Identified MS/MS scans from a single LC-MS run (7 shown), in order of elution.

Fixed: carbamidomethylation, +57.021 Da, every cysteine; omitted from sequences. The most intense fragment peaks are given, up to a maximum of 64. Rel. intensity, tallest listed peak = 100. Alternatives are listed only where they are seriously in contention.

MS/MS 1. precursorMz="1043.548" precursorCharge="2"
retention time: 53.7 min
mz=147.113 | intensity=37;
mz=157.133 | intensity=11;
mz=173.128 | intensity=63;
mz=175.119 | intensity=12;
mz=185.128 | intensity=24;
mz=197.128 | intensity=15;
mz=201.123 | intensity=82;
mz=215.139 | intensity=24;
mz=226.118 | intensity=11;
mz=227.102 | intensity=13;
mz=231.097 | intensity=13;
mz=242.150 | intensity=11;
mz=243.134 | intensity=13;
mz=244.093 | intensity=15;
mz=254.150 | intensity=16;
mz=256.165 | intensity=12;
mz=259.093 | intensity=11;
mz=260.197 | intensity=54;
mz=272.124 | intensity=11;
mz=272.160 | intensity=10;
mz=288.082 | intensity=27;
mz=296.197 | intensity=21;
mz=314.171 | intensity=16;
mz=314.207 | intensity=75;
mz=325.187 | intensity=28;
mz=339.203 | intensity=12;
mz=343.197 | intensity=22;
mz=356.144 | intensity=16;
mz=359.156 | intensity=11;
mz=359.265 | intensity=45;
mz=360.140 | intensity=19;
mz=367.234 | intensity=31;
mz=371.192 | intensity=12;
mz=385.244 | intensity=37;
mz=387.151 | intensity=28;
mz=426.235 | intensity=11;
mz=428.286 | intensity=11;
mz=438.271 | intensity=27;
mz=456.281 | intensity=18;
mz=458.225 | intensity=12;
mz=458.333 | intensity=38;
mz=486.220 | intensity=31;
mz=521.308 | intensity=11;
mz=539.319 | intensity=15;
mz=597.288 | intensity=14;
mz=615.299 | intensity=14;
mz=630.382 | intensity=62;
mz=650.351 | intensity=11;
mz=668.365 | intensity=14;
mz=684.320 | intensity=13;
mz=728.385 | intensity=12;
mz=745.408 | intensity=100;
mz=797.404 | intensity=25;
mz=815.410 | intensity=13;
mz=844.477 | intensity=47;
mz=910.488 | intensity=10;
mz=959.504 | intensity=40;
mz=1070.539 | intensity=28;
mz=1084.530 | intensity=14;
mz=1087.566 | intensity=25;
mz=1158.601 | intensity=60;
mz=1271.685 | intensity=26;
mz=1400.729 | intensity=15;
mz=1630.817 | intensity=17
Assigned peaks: {"y7": 745.408, "b2": 201.123, "b3": 314.207, "a2": 173.128, "y6": 630.382, "y11": 1158.601, "y2": 260.197, "y8": 844.477, "y3": 359.265, "y9": 959.504, "y4": 458.333, "b4": 385.244, "y1": 147.113, "b4-H2O": 367.234, "int(DVN[Deamidated]G)": 387.151, "y10-NH3": 1070.539, "int(N[Deamidated]GD)": 288.082, "b5-H2O": 438.271, "y12": 1271.685, "y10": 1087.566, "b8-H2O": 797.404, "int(EL-CO)": 215.139, "int(LA)": 185.128, "b3-H2O": 296.197, "int(TEE)": 360.140, "b5": 456.281, "y15": 1630.817, "int(ELA)": 314.171, "y13": 1400.729, "b6-H2O": 539.319, "int(QD)": 244.093, "b7-H2O": 668.365, "int(TE)": 231.097, "b8": 815.410, "int(EL)": 243.134, "int(LAA)": 256.165, "y7-NH3": 728.385, "int(GDVV)": 371.192, "a5": 428.286, "int(EE)": 259.093, "int(LA-CO)": 157.133, "int(VN[Deamidated]G)": 272.124, "b9-H2O": 910.488}
Top hit: SILAATEELAQDVN[Deamidated]GDVVIK 99%
PTMs: deamidation on N14; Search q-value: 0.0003; Protein: Argininosuccinate synthase (argG, B6EMN8); Organism: Aliivibrio salmonicida

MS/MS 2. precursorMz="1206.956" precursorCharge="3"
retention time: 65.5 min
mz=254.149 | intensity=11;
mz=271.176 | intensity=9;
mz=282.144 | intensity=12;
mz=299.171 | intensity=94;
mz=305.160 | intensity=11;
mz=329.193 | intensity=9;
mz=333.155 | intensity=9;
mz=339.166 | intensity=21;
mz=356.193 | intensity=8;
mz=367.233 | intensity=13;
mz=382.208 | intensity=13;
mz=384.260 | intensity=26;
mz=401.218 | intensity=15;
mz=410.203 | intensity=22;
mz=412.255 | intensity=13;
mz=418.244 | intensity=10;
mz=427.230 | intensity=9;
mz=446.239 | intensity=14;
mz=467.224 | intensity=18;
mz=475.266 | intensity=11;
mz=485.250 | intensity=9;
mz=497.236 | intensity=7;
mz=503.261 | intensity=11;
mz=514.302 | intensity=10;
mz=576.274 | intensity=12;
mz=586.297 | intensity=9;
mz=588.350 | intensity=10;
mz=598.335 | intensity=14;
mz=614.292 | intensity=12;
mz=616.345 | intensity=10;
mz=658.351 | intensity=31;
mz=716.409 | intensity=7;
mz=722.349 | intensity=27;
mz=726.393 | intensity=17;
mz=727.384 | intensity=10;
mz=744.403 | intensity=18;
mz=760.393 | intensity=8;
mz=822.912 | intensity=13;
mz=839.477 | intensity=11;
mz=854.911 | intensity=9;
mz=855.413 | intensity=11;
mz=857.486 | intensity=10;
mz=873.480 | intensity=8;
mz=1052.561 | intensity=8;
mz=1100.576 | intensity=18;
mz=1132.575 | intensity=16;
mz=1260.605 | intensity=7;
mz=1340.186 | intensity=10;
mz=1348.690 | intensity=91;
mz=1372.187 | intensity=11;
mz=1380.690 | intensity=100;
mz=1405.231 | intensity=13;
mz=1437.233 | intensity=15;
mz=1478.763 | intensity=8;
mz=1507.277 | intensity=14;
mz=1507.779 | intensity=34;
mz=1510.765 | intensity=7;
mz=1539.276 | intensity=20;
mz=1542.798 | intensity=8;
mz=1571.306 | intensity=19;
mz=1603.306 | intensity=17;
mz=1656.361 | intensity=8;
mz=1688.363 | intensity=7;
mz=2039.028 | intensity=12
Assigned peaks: {"y25++": 1380.690, "b3": 299.171, "y25-CH4SO++": 1348.690, "y28-CH4SO++ iso1": 1507.779, "y6-CH4SO": 658.351, "y6": 722.349, "a4": 384.260, "y28++": 1539.276, "y30-CH4SO++": 1571.306, "b8": 744.403, "y20-CH4SO++": 1100.576, "y30++": 1603.306, "b8-H2O": 726.393, "y20++": 1132.575, "y26++": 1437.233, "y28-CH4SO++": 1507.277, "y26-CH4SO++": 1405.231, "int(IPGN)": 382.208, "y15-CH4SO++": 822.912, "b4": 412.255, "b3-NH3": 282.144, "b9-H2O": 839.477, "y25-NH3++": 1372.187, "y15++ iso1": 855.413, "b8-NH3": 727.384, "b9": 857.486, "int(GAGF)": 333.155, "a3": 271.176, "y3-CH4SO": 329.193, "y15++": 854.911, "int(QGIG)": 356.193, "y27-CH4SO++": 1478.763, "y32-CH4SO++": 1656.361, "a8": 716.409, "y27++": 1510.765, "y32++": 1688.363, "y12-CH4SO": 1260.605, "int(PGNLD)": 497.236}
Top hit: IQGIGAGFIPGNLDLTLIDRVEAVTSEDSIEM[Oxidation]AR via the M+2 peak 90%
PTMs: oxidation on M32; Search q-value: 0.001; Protein: Cysteine synthase (cysK, B6EJQ9); Organism: Aliivibrio salmonicida

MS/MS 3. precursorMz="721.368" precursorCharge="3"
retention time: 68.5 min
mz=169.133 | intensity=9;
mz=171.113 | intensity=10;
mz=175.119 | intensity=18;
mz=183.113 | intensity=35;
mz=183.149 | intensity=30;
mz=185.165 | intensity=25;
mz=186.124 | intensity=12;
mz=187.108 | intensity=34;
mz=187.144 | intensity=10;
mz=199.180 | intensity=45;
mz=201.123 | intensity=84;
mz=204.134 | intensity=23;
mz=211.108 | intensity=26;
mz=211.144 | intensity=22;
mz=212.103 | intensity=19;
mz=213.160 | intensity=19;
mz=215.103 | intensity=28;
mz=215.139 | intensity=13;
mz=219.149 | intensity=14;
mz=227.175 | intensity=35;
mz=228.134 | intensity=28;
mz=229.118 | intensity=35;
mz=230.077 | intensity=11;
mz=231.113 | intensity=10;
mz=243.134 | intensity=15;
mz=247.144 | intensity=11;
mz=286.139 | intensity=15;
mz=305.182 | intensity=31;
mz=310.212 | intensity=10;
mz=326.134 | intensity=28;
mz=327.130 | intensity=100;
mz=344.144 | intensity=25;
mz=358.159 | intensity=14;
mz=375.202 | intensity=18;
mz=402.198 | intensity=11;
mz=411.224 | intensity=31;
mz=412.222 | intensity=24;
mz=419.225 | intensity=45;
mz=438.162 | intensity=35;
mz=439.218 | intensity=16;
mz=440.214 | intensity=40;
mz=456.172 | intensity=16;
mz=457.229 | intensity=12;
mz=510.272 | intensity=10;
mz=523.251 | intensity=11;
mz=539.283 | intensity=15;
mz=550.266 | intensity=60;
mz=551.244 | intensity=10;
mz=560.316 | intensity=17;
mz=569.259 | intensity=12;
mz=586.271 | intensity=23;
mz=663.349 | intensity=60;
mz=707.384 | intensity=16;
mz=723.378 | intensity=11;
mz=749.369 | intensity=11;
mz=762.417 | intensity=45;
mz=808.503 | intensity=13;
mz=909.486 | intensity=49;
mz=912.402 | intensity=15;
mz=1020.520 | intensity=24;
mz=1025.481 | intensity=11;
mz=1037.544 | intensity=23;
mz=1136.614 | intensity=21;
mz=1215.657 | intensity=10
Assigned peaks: {"int(PND)": 327.130, "a2": 201.123, "y6": 663.349, "y5": 550.266, "y8": 909.486, "y7": 762.417, "y4": 419.225, "int(PNDI)": 440.214, "b2": 229.118, "y2-NH3": 187.108, "y3": 305.182, "b3-H2O": 326.134, "int(VD)": 215.103, "int(VQ)": 228.134, "b2-H2O": 211.108, "b3": 344.144, "int(IV-CO)": 185.165, "y9-NH3": 1020.520, "b5": 586.271, "y9": 1037.544, "y2": 204.134, "y10": 1136.614, "int(IV)": 213.160, "int(PN)": 212.103, "int(VQF)": 375.202, "b4-H2O": 439.218, "int(EPND)": 456.172, "int(IE)": 243.134, "int(PNDIV)": 539.283, "b8": 912.402, "int(FV-CO)": 219.149, "int(DIE)": 358.159, "int(IE-CO)": 215.139, "b4": 457.229, "y2-H2O": 186.124, "b9": 1025.481, "y4-NH3": 402.198, "int(FV)": 247.144, "int(ND)": 230.077, "y9-H2O++": 510.272}
Top hit: EVDIEPNDIVQFVIMNTGK via the M+1 peak 99%
PTMs: none; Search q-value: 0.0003; Protein: Exported protein (VSAL_II0713, B6ERY3); Organism: Aliivibrio salmonicida

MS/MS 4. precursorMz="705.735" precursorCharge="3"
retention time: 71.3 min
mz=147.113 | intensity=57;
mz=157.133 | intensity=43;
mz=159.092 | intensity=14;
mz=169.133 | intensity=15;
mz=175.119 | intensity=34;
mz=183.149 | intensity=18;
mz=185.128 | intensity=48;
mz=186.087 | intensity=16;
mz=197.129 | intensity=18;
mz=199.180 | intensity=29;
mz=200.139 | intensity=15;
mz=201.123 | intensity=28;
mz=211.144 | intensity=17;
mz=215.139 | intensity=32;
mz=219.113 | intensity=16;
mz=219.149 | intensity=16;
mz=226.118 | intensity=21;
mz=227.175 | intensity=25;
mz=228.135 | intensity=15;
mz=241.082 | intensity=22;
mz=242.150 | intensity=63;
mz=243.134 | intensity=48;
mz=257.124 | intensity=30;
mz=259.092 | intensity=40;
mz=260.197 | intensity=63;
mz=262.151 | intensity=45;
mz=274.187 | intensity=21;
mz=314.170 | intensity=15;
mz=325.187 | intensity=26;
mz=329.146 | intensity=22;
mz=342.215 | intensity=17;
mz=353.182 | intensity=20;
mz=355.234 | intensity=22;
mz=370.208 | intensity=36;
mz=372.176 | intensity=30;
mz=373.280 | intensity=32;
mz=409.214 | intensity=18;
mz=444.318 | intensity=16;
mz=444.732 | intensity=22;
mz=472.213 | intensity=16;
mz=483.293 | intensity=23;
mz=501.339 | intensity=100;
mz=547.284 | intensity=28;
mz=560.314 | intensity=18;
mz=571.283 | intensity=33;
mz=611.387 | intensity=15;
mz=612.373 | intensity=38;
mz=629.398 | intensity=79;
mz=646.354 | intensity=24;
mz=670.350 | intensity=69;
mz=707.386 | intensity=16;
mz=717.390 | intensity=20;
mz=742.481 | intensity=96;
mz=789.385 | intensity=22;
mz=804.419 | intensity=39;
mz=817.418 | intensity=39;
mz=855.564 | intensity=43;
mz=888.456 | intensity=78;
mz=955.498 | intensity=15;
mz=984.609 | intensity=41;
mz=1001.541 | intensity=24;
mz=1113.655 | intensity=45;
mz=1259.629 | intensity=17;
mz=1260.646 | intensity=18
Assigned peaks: {"y5": 501.339, "y7": 742.481, "y6": 629.398, "b8": 888.456, "b6": 670.350, "int(IQ)": 242.150, "y2": 260.197, "y1": 147.113, "int(AI)": 185.128, "int(IE)": 243.134, "y10": 1113.655, "int(AI-CO)": 157.133, "y8": 855.564, "y9": 984.609, "int(EE)": 259.092, "b7": 817.418, "y6-NH3": 612.373, "int(IQGA)": 370.208, "b5": 571.283, "y3": 373.280, "int(IE-CO)": 215.139, "int(QGA)": 257.124, "int(IEE)": 372.176, "int(LI-CO)": 199.180, "int(LI)": 227.175, "b9": 1001.541, "int(NDV)": 329.146, "b8++": 444.732, "int(EE-H2O)": 241.082, "int(LIQ)": 355.234, "b2-NH3": 226.118, "b7++": 409.214, "b11": 1259.629, "b4": 472.213, "int(FA)": 219.113, "int(QG)": 186.087, "y4": 444.318, "int(DVV)": 314.170}
Top hit: NKNDVVFAIEELIQGAILK via the M+1 peak 99%
PTMs: none; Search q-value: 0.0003; Protein: ABC transporter, ATP-binding domain (VSAL_I2482, B6EKB2); Organism: Aliivibrio salmonicida

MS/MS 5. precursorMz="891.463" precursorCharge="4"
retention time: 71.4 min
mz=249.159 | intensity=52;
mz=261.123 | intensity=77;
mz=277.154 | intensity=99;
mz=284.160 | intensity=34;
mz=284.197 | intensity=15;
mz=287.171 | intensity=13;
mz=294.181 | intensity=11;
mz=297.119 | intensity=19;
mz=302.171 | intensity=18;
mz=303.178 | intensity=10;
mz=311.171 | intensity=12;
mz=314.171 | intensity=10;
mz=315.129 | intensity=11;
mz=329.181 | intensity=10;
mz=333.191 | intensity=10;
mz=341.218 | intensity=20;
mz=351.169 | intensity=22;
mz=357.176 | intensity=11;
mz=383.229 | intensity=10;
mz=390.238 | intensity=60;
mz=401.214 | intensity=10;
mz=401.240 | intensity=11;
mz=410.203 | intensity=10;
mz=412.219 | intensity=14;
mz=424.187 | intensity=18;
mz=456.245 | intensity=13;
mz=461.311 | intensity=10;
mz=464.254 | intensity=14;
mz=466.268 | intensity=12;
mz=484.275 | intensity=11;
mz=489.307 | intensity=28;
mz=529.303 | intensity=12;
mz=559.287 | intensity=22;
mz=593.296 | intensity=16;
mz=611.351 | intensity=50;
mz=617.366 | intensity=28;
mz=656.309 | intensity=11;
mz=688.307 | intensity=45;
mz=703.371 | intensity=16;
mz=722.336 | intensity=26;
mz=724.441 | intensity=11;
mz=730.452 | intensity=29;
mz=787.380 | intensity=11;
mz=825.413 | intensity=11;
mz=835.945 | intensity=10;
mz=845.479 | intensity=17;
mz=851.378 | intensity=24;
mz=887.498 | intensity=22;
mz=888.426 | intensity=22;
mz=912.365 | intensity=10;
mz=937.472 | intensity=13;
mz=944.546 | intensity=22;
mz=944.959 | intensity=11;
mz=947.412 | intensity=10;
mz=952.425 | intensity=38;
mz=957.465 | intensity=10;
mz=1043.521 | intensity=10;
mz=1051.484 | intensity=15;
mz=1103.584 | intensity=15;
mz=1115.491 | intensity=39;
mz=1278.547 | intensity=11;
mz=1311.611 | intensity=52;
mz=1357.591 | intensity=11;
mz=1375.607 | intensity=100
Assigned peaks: {"y11": 1375.607, "b2": 277.154, "int(PY)": 261.123, "b3": 390.238, "y11-CH4SO": 1311.611, "a2": 249.159, "y11++": 688.307, "y9": 1115.491, "y8": 952.425, "int(TVT-H2O)": 284.160, "b6": 730.452, "b5": 617.366, "b4": 489.307, "y6": 722.336, "y7": 851.378, "y3": 351.169, "b8": 944.546, "y15++": 888.426, "int(IVQ)": 341.218, "int(GEQ-H2O)": 297.119, "int(TVT)": 302.171, "int(PYY)": 424.187, "b7": 845.479, "y5": 593.296, "y4": 464.254, "y3-CH4SO": 287.171, "int(VQID)": 456.245, "int(QSL-H2O)": 311.171, "y11-H2O": 1357.591, "int(QID)": 357.176, "y11-CH4SO++": 656.309, "y10": 1278.547, "y7-CH4SO": 787.380, "int(GEQ)": 315.129, "int(VTSL)": 401.240, "int(QSL)": 329.181, "a4": 461.311}
Top hit: LYIVQIDVGEQSLQTVTSLVPYYTEEELM[Oxidation]GK via the M+1 peak 85% / other 15%
PTMs: oxidation on M29; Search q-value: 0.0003; Protein: tRNA-binding protein (VSAL_II1003, B6ESR2); Organism: Aliivibrio salmonicida

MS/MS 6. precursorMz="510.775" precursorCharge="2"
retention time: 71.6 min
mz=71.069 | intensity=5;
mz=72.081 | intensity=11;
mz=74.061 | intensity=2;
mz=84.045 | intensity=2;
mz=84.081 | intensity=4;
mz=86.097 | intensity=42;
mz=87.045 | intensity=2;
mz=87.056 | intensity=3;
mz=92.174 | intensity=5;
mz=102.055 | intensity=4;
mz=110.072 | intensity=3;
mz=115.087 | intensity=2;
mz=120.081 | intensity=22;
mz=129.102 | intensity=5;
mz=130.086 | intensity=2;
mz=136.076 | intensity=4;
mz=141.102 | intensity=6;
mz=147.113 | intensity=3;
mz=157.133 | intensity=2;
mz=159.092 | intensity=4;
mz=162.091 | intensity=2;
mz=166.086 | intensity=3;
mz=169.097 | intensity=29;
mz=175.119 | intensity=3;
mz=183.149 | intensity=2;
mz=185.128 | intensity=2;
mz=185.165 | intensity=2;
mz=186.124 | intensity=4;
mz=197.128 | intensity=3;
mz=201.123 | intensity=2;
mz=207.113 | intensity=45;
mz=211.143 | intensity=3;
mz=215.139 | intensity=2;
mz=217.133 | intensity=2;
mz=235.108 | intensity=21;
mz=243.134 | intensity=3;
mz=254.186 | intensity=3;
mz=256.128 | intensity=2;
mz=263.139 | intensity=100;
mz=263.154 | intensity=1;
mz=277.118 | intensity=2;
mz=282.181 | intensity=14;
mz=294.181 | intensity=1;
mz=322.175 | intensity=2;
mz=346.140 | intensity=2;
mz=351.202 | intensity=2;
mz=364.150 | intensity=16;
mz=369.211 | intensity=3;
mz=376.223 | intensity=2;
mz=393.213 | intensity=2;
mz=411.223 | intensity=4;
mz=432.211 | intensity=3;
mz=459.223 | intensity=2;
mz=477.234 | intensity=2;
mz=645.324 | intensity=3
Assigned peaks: {"y2": 263.139, "a2": 207.113, "immonium L/I": 86.097, "int(PA)": 169.097, "immonium F": 120.081, "b2": 235.108, "b3": 364.150, "int(LPA)": 282.181, "int(PA-CO)": 141.102, "int(ELPA)": 411.223, "immonium E": 102.055, "int(LP)": 211.143, "y1": 166.086, "int(EL)": 243.134, "b6": 645.324, "int(EL-CO)": 215.139, "b4": 477.234, "int(FE)": 277.118, "int(LP-CO)": 183.149, "immonium E-H2O": 84.045, "int(AL)": 185.128, "int(AL-CO)": 157.133, "b3-H2O": 346.140, "y3": 376.223, "b4-H2O": 459.223}
Top hit: SFELPALPF 99%
PTMs: none; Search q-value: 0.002; Protein: Superoxide dismutase (sodB, B6ENP9); Organism: Aliivibrio salmonicida

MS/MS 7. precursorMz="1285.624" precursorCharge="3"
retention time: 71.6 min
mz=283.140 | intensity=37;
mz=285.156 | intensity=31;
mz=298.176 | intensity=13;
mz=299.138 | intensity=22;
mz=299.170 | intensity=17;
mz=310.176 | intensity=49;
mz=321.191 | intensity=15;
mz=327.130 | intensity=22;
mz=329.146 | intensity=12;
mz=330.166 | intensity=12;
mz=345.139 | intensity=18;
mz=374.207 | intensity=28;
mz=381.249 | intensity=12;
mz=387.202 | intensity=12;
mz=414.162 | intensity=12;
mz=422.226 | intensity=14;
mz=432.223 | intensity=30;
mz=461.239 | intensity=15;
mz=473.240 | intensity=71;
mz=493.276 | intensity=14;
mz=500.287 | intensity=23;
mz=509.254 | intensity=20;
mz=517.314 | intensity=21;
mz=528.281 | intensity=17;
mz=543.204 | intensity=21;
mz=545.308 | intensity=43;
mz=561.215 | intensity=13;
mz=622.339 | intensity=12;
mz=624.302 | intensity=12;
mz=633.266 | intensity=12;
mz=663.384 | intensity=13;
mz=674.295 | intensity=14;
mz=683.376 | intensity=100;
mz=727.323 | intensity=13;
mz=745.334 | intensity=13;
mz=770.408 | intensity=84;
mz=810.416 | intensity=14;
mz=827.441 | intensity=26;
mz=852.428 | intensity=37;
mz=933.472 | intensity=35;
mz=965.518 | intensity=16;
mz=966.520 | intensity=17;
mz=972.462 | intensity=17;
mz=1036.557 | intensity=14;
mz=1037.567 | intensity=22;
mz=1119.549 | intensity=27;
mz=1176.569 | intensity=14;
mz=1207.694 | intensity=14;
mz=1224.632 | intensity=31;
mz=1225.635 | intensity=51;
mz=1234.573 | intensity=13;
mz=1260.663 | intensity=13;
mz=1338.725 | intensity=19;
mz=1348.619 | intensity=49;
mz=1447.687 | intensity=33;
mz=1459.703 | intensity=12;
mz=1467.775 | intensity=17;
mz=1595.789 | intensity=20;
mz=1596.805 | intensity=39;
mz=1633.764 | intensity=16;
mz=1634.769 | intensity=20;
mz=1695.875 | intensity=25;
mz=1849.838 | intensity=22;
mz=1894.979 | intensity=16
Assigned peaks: {"y5": 683.376, "y6": 770.408, "y3": 473.240, "y10": 1348.619, "y2": 310.176, "b5": 545.308, "int(PAN)": 283.140, "y7": 933.472, "y11": 1447.687, "int(VGQ)": 285.156, "b4": 432.223, "int(PIY)": 374.207, "y8": 1119.549, "b8": 827.441, "b10": 1037.567, "y14": 1849.838, "a5": 517.314, "y12 iso1": 1634.769, "b5-NH3": 528.281, "int(GQL)": 299.170, "y12": 1633.764, "int(YSPI)": 461.239, "b8-NH3": 810.416, "int(PANPL)": 493.276, "y9": 1234.573, "int(SPI)": 298.176, "int(ISE)": 330.166, "int(PLGI)": 381.249, "int(VND)": 329.146}
Top hit: FVGQLPANPLGIYGM[Oxidation]SNNISEWVNDWYSPIYYK via the M+3 peak 95%
PTMs: oxidation on M15; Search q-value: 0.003; Protein: Exported protein (VSAL_I1793, B6ENI8); Organism: Aliivibrio salmonicida

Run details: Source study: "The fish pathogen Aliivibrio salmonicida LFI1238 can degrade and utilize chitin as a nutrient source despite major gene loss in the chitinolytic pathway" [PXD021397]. Origin (species): Aliivibrio salmonicida LFI1238. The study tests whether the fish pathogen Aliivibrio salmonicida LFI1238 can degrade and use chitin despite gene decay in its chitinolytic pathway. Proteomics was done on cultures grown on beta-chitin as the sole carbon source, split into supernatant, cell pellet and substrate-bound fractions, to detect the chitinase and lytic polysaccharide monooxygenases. Experimental condition: strain: LFI1238; medium: minimal medium with 1% beta-chitin as sole carbon source; time: mid-exponential phase. Proteins were proteolysed with trypsin. Mass spectrometer: Q Exactive. Fragmentation method: HCD.